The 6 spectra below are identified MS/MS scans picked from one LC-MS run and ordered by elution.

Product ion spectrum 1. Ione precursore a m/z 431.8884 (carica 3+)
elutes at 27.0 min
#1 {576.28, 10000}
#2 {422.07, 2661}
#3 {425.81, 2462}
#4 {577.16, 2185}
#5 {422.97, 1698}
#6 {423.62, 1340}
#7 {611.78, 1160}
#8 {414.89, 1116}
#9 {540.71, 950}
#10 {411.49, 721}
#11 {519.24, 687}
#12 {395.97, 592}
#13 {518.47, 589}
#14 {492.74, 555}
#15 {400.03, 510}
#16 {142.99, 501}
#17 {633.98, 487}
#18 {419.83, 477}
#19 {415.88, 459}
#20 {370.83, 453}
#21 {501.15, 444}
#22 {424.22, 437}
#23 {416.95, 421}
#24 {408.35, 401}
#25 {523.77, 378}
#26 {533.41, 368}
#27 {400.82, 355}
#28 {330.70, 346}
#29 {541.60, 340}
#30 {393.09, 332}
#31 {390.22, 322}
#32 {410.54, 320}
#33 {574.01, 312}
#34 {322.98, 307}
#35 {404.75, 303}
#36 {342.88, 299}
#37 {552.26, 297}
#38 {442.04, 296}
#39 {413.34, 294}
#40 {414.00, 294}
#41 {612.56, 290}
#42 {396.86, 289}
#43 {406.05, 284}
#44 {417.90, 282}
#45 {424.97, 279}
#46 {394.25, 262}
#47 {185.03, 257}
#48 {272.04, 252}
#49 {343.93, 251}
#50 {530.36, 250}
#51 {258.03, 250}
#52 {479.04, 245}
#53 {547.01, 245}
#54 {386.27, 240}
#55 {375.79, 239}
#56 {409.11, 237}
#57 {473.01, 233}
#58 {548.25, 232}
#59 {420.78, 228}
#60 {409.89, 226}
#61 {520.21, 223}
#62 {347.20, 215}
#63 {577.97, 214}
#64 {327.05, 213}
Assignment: AADGKPFVDVM(+15.99)K (95%)
Matched intensity: 28%
Assignments:
- 576.28: y10++
- 611.78: y11++
- 142.99: b2
- 258.03: b3

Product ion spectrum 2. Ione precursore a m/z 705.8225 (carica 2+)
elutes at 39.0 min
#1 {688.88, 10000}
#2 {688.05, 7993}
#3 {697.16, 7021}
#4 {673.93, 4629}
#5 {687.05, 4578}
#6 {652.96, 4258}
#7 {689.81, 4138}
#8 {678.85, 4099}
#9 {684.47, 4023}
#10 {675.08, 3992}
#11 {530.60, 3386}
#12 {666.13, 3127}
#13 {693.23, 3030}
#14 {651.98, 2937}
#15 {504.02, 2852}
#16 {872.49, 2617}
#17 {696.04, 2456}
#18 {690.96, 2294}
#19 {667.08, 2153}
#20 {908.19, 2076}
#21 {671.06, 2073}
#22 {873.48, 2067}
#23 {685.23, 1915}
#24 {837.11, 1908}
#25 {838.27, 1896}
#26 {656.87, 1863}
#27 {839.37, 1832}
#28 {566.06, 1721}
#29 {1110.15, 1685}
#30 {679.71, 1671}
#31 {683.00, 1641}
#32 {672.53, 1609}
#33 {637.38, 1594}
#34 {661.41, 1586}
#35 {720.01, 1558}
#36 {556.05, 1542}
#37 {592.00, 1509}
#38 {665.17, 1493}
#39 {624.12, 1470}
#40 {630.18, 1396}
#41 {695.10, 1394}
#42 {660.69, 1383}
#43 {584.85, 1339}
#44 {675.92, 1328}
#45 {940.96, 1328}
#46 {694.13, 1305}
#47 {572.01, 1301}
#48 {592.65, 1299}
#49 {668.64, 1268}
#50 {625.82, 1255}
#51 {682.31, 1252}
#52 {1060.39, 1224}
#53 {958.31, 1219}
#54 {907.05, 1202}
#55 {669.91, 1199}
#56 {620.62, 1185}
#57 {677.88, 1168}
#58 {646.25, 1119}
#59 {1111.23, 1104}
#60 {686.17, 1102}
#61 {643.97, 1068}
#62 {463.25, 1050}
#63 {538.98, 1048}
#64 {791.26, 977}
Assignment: DNASDAYGIEVEK (90%)
Matched intensity: 13%
Assignments:
- 504.02: y4
- 673.93: y6
- 837.11: y7
- 908.19: y8
- 1110.15: y10
- 907.05: b9
- 720.01: b7-NH3
- 556.05: b6-H2O or y10++
- 1111.23: y10 13C

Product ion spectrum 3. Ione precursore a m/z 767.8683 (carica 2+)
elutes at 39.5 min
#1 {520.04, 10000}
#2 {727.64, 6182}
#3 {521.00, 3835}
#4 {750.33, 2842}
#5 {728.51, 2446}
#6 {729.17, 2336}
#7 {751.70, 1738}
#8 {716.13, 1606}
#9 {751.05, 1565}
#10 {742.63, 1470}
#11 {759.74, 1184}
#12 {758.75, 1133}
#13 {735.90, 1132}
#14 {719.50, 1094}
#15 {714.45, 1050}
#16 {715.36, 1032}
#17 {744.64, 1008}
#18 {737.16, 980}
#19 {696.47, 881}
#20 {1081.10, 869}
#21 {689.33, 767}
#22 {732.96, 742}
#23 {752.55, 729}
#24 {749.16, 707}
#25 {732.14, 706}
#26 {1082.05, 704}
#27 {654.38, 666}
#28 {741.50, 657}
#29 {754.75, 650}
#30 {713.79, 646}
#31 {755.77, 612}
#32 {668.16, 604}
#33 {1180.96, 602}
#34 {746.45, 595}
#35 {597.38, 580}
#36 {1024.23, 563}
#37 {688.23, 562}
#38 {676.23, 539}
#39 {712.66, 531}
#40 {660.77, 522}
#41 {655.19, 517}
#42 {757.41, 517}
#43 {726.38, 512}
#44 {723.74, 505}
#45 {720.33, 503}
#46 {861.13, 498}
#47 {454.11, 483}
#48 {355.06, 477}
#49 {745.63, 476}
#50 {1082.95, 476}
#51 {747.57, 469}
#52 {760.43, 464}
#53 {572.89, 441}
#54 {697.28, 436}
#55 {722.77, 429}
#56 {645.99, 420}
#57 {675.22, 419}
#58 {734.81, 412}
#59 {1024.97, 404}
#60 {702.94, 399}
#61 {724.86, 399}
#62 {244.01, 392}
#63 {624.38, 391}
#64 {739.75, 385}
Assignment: ILQVGYEDEEDPK (90%)
Matched intensity: 4%
Assignments:
- 244.01: y2
- 758.75: p-H2O++
- 759.74: p-NH3++

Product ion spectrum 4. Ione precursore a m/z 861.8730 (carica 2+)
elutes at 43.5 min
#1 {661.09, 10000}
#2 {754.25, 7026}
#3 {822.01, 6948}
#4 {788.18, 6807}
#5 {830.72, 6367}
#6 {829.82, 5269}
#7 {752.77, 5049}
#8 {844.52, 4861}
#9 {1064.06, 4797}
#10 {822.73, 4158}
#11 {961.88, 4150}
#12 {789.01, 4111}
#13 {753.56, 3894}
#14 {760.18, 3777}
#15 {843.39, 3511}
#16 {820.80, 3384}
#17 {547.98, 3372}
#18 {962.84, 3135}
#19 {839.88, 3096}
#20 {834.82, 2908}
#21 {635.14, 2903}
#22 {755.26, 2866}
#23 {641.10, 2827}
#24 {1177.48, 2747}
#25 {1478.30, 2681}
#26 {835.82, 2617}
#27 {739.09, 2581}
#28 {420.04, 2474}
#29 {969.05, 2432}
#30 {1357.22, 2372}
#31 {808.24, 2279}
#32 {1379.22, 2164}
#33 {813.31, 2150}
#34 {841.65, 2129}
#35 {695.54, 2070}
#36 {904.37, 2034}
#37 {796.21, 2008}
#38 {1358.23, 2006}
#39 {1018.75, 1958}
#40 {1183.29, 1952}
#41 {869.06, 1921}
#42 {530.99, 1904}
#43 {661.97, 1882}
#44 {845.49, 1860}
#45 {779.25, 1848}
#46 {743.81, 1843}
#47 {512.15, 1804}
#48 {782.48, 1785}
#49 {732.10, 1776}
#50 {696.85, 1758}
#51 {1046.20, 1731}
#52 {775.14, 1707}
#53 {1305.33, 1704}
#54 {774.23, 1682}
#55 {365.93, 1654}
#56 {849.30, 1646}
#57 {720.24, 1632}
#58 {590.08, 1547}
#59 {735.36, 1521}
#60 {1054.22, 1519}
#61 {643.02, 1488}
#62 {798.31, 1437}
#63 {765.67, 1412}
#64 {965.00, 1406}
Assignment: IRIEEIDDDEEM(+15.99)AE (99%)
Matched intensity: 12%
Assignments:
- 739.09: y6
- 969.05: y8
- 512.15: b4
- 754.25: b6
- 752.77: b12++
- 755.26: b6 13C

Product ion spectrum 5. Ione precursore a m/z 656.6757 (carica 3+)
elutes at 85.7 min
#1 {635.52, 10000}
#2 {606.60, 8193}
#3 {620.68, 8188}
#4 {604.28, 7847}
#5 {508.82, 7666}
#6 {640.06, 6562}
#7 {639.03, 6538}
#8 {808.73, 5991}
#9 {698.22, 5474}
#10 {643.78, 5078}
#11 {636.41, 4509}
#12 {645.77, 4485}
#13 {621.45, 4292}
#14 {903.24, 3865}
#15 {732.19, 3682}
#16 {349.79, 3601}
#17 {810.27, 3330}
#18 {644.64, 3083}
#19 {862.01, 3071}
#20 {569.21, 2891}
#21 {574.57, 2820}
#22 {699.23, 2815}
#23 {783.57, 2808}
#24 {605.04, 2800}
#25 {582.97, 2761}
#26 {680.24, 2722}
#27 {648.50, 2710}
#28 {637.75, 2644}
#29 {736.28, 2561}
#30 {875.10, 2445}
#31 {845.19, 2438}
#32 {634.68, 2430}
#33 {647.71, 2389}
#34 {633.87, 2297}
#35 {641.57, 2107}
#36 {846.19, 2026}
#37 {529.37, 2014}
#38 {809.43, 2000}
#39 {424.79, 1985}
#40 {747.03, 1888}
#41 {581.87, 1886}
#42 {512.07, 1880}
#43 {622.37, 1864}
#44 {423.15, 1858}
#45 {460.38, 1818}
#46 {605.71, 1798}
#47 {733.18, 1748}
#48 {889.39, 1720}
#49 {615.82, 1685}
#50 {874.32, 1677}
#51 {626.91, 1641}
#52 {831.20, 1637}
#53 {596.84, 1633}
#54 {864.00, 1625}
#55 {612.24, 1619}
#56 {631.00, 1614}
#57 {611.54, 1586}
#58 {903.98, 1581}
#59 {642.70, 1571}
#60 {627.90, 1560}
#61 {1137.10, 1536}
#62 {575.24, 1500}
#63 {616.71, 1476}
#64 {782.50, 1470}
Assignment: YGEM(+15.99)IWDLLVAGFRPGK (90%)
Matched intensity: 18%
Assignments:
- 604.28: y5
- 732.19: y7
- 831.20: y8
- 529.37: y10++
- 680.24: y12++
- 736.28: y13++
- 810.27: y14++
- 903.24: y16++
- 349.79: b3
- 569.21: b9++
- 733.18: y7 13C

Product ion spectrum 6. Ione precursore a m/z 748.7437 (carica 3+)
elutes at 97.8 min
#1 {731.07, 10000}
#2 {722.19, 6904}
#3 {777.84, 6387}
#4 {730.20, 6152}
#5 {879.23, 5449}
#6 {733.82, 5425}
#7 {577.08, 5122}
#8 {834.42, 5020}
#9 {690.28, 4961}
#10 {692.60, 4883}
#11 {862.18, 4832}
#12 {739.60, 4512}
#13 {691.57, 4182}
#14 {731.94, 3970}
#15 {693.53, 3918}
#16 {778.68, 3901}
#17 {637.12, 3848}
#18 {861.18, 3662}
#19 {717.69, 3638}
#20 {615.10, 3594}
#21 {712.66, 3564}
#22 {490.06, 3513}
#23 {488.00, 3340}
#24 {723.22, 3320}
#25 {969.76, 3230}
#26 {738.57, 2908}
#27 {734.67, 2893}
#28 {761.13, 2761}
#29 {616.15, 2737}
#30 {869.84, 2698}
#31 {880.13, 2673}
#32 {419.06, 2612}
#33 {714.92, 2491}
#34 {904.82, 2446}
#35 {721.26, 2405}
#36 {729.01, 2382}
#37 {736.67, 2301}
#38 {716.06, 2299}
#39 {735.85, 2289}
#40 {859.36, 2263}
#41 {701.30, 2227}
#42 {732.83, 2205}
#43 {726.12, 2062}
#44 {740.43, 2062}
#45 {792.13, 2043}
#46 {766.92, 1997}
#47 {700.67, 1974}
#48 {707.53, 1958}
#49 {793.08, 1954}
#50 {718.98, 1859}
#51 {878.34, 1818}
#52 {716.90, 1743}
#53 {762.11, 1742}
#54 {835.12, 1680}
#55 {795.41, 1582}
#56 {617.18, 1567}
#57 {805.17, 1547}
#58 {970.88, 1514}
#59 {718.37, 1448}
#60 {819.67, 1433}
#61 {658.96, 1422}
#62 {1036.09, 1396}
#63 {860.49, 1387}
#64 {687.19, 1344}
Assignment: LGFGLPYLPPAEEVAISALMR (90%)
Matched intensity: 27%
Assignments:
- 419.06: y3
- 490.06: y4
- 577.08: y5
- 690.28: y6
- 761.13: y7
- 879.23: y16++
- 488.00: b5
- 861.18: b8
- 777.84: b15++
- 834.42: b16++
- 969.76: b19++
- 692.60: b13++ or y13++
- 762.11: y7 13C

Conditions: The sample was digested using trypsin. Fragmentation type: CID. The fragment scans are low resolution (about ±0.5 m/z).